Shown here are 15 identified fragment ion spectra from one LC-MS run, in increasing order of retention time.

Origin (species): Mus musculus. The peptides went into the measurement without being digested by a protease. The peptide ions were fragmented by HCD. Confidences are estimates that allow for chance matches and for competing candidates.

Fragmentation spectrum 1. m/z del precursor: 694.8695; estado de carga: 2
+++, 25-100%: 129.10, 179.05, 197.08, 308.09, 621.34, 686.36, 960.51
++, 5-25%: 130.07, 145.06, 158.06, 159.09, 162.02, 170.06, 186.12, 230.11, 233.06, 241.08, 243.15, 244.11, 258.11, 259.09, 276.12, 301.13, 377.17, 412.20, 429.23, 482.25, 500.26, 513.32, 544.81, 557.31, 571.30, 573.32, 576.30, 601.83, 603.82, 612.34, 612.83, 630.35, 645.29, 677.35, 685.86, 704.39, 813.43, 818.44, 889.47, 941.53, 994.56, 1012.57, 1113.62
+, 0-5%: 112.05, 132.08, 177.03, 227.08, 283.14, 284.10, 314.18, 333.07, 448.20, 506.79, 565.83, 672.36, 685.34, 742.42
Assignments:
686.36  parent-NH3^2
621.34  b12^2
960.51  y9
186.12  int(GK)
601.83  y12^2
685.86  parent-H2O^2
258.11  y2-H2O
573.32  y11^2
159.09  imm. W
230.11  int(TQ)
276.12  y2
889.47  y8
259.09  y2-NH3
576.30  y5
429.23  b4
500.26  b5
412.20  b4-NH3
377.17  y3
612.83  b12-NH3^2
301.13  b3
571.30  b6
243.15  int(NK)
1012.57  b10
818.44  y7
482.25  b5-H2O
941.53  b9
1113.62  b11
244.11  b2
704.39  y6
813.43  b8
557.31  b11^2
544.81  y10^2
612.34  b12-H2O^2
994.56  b10-H2O
685.34  b7
448.20  y4
506.79  b10^2
314.18  int(ANK)
Best hit: WGGKAANKKATQE [99%]
Monoisotopic mass: 1387.7208 Da | Bond coverage: 12 of 12 | Residues whose order the peaks leave open: none

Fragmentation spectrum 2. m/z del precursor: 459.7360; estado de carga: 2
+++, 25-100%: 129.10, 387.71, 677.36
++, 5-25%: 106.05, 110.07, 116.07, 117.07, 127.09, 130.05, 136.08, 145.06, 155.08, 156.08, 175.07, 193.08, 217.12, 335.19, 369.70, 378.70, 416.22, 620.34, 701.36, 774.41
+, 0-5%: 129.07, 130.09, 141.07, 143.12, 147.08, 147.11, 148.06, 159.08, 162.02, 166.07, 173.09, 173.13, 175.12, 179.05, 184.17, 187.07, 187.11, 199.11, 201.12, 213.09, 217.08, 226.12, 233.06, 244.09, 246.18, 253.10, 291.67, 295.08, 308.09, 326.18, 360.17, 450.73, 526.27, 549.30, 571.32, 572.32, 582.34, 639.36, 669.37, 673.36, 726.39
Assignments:
387.71  y8^2
677.36  y7
145.06  b2
774.41  y8
193.08  y2
106.05  y1
175.07  y2-H2O
620.34  y6
155.08  int(GP)
127.09  int(GP-CO)
416.22  y9^2
378.70  y8-H2O^2
117.07  a2
549.30  y5
726.39  b8
201.12  int(IS)
639.36  b7
226.12  int(PGA)
582.34  int(PGARIS)
173.13  int(IS-CO)
450.73  parent-H2O^2
526.27  b6
129.07  int(GA)
Best hit: SGPGARISSS [99%]
Monoisotopic mass: 917.4567 Da | Bond coverage: 9 of 9 | Residues whose order the peaks leave open: none

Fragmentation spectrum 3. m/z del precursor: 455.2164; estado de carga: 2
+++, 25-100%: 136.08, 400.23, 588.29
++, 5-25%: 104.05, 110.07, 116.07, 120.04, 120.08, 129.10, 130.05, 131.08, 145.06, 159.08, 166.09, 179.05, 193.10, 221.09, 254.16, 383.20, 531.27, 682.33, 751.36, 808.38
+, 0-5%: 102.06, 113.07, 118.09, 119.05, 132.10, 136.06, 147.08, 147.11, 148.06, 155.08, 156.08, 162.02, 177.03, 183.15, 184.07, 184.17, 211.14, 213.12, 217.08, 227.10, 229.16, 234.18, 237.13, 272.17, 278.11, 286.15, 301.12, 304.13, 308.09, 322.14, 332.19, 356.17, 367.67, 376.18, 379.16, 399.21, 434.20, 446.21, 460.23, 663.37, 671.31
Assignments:
136.08  imm. Y
588.29  y5
400.23  y3
159.08  b2
751.36  y6
131.08  a2
808.38  y7
531.27  y4
383.20  y3-NH3
193.10  int(GY-CO)
221.09  int(GY)
130.05  y1-NH3
254.16  int(PR)
104.05  imm. M
147.08  y1
278.11  int(GYG)
376.18  y6^2
367.67  y6-NH3^2
304.13  b3-H2O
322.14  b3
379.16  b4
446.21  parent-H2O^2
286.15  y2-NH3
Best hit: TGYGMPRQ [99%]
Monoisotopic mass: 908.4174 Da | Bond coverage: 6 of 7 | Residues whose order the peaks leave open: P6-R7

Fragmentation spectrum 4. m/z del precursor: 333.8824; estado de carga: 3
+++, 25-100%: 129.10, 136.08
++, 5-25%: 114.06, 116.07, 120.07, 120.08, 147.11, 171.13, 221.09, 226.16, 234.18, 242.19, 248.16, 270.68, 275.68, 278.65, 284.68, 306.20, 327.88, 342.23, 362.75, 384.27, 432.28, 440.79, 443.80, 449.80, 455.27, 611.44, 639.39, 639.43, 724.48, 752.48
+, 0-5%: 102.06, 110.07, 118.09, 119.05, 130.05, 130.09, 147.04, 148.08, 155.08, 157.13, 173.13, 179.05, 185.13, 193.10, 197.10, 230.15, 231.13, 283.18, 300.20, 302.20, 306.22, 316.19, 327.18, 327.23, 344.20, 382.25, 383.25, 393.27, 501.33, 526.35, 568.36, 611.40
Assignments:
120.07  y1
114.06  b1
455.27  b4
248.16  y2
342.23  int(GRK)
443.80  y8^2
275.68  b5-H2O^2
284.68  b5^2
752.48  b7
724.48  a7
116.07  y2-NH3^2
639.39  b6
440.79  b8^2
327.88  parent-H2O^3
432.28  y4
327.18  b3
102.06  y1-H2O
568.36  b5
230.15  y2-H2O
231.13  y2-NH3
611.40  a6
Best hit: [+42.0106]-AGRKLALKT [99%]
Monoisotopic mass: 998.6237 Da | Bond coverage: 7 of 8 | Residues whose order the peaks leave open: G2-R3

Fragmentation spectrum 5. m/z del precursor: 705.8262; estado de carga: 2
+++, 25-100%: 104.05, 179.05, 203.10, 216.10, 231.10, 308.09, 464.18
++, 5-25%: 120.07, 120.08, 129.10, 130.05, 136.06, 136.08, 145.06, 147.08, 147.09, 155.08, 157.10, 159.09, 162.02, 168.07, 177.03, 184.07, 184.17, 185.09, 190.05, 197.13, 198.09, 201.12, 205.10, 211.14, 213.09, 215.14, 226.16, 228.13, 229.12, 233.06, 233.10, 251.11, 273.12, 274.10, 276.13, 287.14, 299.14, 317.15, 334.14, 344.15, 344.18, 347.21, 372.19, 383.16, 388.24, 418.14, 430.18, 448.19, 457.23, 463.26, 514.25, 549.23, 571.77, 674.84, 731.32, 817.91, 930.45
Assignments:
231.10  b2
203.10  a2
104.05  imm. M
251.11  y2
233.10  y2-H2O
317.15  int(TNT)
344.18  b3
299.14  int(TNT-H2O)
120.07  y1
549.23  y5-H2O
334.14  y3-H2O
731.32  b7
213.09  b2-H2O
448.19  y4-H2O
274.10  int(GDT)
Best hit: TELNGDTITNTMT [90%]
Monoisotopic mass: 1409.6344 Da | Bond coverage: 5 of 12 | Residues whose order the peaks leave open: T1-E2, N4-T7, I8-T11

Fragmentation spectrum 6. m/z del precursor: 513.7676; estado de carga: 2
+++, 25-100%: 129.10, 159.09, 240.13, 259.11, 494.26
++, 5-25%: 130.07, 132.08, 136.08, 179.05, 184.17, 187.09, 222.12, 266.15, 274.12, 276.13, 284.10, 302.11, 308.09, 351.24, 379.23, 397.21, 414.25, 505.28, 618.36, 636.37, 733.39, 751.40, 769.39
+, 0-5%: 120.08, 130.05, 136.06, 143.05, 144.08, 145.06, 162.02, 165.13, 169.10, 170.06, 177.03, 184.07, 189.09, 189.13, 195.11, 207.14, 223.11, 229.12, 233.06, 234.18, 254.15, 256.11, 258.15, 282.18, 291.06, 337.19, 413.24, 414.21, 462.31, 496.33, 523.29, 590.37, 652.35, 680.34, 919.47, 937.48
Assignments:
159.09  imm. W
494.26  int(PPAID)
240.13  b2-H2O
769.39  y7
751.40  b7
733.39  b7-H2O
276.13  y2
379.23  int(PPAI)
266.15  int(PPA)
618.36  b6-H2O
505.28  b5-H2O
636.37  b6
397.21  int(PAID)
680.34  int(PPAIDW)
258.15  b2
919.47  b8-H2O
282.18  int(PAI)
337.19  b3-H2O
523.29  b5
937.48  b8
Best hit: EKPPAIDWA [99%]
Monoisotopic mass: 1025.5182 Da | Bond coverage: 5 of 8 | Residues whose order the peaks leave open: E1-K2, P3-A5

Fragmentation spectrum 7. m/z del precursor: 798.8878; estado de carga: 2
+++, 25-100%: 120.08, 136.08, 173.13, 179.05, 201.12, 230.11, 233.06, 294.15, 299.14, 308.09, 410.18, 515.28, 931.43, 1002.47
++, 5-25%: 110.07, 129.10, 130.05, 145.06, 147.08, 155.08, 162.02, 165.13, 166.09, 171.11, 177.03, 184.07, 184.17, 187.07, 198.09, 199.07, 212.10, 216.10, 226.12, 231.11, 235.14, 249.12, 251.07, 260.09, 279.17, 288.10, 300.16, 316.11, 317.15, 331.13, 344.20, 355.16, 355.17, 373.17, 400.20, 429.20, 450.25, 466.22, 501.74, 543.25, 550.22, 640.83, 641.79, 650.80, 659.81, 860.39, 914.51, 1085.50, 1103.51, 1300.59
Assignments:
1002.47  b11
120.08  imm. F
931.43  b10
136.08  imm. Y
299.14  int(TQS-H2O)
860.39  b9
279.17  y2
198.09  int(SGA-H2O)
650.80  b14-H2O^2
166.09  y1
110.07  imm. H
543.25  b12-H2O^2
400.20  b3
466.22  b10^2
501.74  b11^2
1103.51  b12
317.15  int(TQS)
659.81  b14^2
216.10  int(SGA)
1300.59  b14-H2O
235.14  a2
1085.50  b12-H2O
Best hit: YVHTGSSGAAATQSLF [90%]
Monoisotopic mass: 1595.7580 Da | Bond coverage: 7 of 15 | Residues whose order the peaks leave open: Y1-H3, T4-A9, Q13-S14

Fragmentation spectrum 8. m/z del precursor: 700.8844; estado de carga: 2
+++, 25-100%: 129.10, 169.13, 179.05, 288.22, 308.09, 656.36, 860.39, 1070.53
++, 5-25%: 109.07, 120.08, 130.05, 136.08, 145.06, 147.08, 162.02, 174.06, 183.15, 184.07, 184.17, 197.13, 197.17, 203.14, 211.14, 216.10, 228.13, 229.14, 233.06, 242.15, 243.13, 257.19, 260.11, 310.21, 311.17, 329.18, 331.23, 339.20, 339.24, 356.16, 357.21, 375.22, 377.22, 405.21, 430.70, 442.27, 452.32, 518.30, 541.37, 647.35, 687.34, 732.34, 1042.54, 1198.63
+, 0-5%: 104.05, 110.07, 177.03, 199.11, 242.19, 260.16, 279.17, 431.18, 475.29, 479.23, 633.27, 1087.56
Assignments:
860.39  b7
1070.53  b9
656.36  b11^2
331.23  y3
1042.54  a9
647.35  b11-H2O^2
339.24  int(PIK)
174.06  b1
203.14  y2
1198.63  b10
732.34  b6
541.37  y5
430.70  b7^2
452.32  int(PIKL)
104.05  imm. M
633.27  b5
479.23  b8^2
Best hit: [+42.0106]-MDTSRVQPIKLA [99%]
Monoisotopic mass: 1399.7493 Da | Bond coverage: 8 of 11 | Residues whose order the peaks leave open: D2-R5

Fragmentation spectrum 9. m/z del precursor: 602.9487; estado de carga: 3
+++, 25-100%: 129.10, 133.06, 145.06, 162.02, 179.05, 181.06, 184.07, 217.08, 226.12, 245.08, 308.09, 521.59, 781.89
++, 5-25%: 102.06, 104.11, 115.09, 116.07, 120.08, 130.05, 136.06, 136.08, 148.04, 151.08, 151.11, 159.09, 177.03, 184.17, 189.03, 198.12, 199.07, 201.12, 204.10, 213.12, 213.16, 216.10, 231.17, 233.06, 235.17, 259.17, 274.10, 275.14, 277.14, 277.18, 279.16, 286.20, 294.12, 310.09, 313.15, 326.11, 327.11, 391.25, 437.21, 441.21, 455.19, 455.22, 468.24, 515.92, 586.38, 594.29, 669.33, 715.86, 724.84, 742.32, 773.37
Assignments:
217.08  a2
133.06  y1
521.59  y13^3
245.08  b2
781.89  y13^2
120.08  imm. F
159.09  imm. W
669.33  y11^2
102.06  imm. E
773.37  y13-NH3^2
594.29  y5
742.32  int(PQSQWD)
204.10  y2
441.21  int(PQSQ)
313.15  int(PQS)
724.84  y12-NH3^2
Best hit: DEPQSQWDKVKDFAN [90%]
Monoisotopic mass: 1805.8220 Da | Bond coverage: 5 of 14 | Residues whose order the peaks leave open: D1-E2, P3-Q4, S5-V10, K11-F13

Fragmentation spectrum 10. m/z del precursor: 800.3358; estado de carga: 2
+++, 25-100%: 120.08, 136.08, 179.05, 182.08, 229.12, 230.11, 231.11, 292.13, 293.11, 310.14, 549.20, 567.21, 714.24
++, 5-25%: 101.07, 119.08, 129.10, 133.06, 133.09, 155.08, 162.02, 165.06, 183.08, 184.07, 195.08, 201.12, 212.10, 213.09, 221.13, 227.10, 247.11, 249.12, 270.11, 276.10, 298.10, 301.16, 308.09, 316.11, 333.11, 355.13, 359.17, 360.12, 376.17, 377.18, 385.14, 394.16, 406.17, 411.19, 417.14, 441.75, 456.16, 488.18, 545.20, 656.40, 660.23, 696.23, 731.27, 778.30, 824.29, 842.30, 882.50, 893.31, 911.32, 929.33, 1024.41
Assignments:
230.11  int(TQ)
120.08  imm. F
292.13  y2-H2O
293.11  y2-NH3
182.08  y1
567.21  b6
136.08  imm. Y
310.14  y2
231.11  int(FT-H2O)
549.20  b6-H2O
714.24  b7
911.32  b9-H2O
394.16  y3-NH3
201.12  int(SL)
249.12  int(FT)
411.19  y3
212.10  int(TQ-H2O)
929.33  b9
696.23  b7-H2O
355.13  b4
270.11  a3
183.08  b2
213.09  int(PD)
488.18  int(PDM[+15.9949]Q)
298.10  b3
360.12  int(PDM[+15.9949])
842.30  b8
155.08  a2
276.10  int(M[+15.9949]Q)
359.17  int(FTQ-H2O)
221.13  int(FT-CO)
385.14  int(DGPD)
824.29  b8-H2O
417.14  int(GPDM[+15.9949])
377.18  int(FTQ)
778.30  b8-CH4SO
101.07  imm. Q
1024.41  b10-H2O
Best hit: [-17.0265]-QADGPDM[+15.9949]QSLFTQY [99%]
Monoisotopic mass: 1598.6559 Da | Bond coverage: 10 of 13 | Residues whose order the peaks leave open: Q1-A2, P5-D6, L10-F11

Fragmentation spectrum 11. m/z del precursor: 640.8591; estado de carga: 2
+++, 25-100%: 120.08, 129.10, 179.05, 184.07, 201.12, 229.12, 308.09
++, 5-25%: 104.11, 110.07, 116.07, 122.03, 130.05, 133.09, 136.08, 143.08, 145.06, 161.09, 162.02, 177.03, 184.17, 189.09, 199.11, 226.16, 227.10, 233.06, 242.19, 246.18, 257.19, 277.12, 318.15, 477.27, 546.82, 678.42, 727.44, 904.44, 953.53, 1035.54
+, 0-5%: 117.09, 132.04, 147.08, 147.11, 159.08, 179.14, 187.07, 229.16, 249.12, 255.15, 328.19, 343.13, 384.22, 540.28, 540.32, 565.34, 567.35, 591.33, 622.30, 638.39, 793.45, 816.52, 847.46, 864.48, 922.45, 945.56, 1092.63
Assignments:
120.08  imm. F
246.18  y2
161.09  a2
189.09  b2
318.15  b3-H2O
1035.54  b9
904.44  b8-H2O
546.82  y9^2
922.45  b8
1092.63  y9
229.16  y2-NH3
945.56  y8
816.52  y7
Best hit: STFEEKSIIKV [99%]
Monoisotopic mass: 1279.7024 Da | Bond coverage: 5 of 10 | Residues whose order the peaks leave open: S1-T2, E5-I8, K10-V11

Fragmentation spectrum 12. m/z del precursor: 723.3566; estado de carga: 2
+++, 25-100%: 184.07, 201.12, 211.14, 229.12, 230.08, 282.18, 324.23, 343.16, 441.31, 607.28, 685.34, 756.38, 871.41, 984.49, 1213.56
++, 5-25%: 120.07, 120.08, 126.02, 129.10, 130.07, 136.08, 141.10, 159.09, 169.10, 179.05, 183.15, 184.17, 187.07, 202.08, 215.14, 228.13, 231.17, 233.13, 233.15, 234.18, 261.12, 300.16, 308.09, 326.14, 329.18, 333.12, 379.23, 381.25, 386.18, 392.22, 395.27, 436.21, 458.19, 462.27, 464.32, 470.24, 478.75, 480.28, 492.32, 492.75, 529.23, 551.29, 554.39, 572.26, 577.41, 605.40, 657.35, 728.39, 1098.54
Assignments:
871.41  b8
1213.56  b11
343.16  int(DIN)
756.38  b7
685.34  b6
984.49  b9
607.28  b11^2
436.21  b8^2
458.19  int(DIND)
233.15  y2
492.75  b9^2
159.09  imm. W
572.26  b5
657.35  a6
1098.54  b10
386.18  b4
728.39  a7
300.16  int(LAD)
120.07  y1
215.14  y2-H2O
Best hit: GGRDWLADINDIT [99%]
Monoisotopic mass: 1444.6947 Da | Bond coverage: 9 of 12 | Residues whose order the peaks leave open: G1-D4

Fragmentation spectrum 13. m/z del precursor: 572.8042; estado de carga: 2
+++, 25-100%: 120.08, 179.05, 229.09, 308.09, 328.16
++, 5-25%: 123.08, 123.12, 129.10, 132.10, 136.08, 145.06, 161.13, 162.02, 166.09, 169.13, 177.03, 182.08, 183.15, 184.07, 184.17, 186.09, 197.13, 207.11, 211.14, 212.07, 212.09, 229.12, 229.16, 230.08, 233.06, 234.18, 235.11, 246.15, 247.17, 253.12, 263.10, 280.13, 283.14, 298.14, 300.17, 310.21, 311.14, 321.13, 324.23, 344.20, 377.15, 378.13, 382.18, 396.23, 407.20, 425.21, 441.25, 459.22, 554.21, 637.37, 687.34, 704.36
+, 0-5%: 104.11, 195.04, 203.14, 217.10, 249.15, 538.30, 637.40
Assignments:
328.16  b3
120.08  imm. F
229.09  b2
197.13  int(PV)
459.22  int(PVFD)
235.11  int(FD-CO)
212.07  b2-NH3
441.25  b4
169.13  int(PV-CO)
263.10  int(FD)
246.15  y2
132.10  y1
704.36  y6
311.14  b3-NH3
229.12  y2-NH3
300.17  a3
230.08  int(DN)
211.14  int(LP)
344.20  int(PVF)
377.15  int(FDN)
687.34  y6-NH3
183.15  int(LP-CO)
637.37  b6
310.21  int(VLP)
538.30  b5
Best hit: NNVLPVFDNL [99%]
Monoisotopic mass: 1143.5924 Da | Bond coverage: 7 of 9 | Residues whose order the peaks leave open: F7-D8

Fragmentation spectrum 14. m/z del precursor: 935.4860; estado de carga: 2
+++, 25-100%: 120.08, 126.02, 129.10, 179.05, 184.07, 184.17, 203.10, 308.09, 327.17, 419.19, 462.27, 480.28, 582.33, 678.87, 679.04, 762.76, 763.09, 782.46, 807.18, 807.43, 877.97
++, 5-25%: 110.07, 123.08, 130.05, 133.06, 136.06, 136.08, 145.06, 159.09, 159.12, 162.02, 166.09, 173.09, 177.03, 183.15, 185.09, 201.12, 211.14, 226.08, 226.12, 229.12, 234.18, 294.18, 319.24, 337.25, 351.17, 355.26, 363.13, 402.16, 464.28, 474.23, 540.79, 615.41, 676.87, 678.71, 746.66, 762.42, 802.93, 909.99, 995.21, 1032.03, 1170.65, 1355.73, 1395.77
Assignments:
203.10  y2
185.09  y2-H2O
173.09  b2
1395.77  b14
402.16  b5
1170.65  y11
1355.73  y13
Best hit: ATGGDINAAIERLLGSQPS [90%]
Monoisotopic mass: 1868.9592 Da | Bond coverage: 6 of 18 | Residues whose order the peaks leave open: A1-T2, G3-D5, N7-A8, A9-L14, G15-Q17, P18-S19

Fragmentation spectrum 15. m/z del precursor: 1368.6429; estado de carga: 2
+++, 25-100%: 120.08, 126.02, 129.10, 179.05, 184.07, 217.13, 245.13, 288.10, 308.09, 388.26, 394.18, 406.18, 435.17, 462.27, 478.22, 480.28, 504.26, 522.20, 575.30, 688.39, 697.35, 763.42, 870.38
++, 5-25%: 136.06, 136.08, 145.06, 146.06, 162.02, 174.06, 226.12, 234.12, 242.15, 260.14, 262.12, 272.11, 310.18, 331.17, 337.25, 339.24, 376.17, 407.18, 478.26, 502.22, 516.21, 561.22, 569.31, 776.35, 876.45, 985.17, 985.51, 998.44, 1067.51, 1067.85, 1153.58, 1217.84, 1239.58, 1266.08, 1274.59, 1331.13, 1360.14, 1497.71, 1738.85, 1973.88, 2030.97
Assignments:
288.10  b2
763.42  y7
435.17  b3
688.39  int(PFMKAI)
388.26  y4
870.38  b7
504.26  int(PFMK)
575.30  int(PFMKA)
522.20  b4
120.08  imm. F
376.17  int(PFM)
1973.88  b16
1360.14  parent-NH3^2
174.06  b1
1239.58  b10
1266.08  b21-NH3^2
136.08  imm. Y
407.18  a3
1274.59  b21^2
1497.71  y13
1331.13  b22^2
561.22  b5-H2O
998.44  b8
146.06  a1
1153.58  y10
242.15  y3-H2O
1738.85  y15
Best hit: [+42.0106]-MNFSGKYQLQSQENFEPFMKAIG [99%]
Monoisotopic mass: 2735.2724 Da | Bond coverage: 12 of 22 | Residues whose order the peaks leave open: G5-Y7, L9-Q10, S11-E13, N14-E16, P17-M19, K20-A21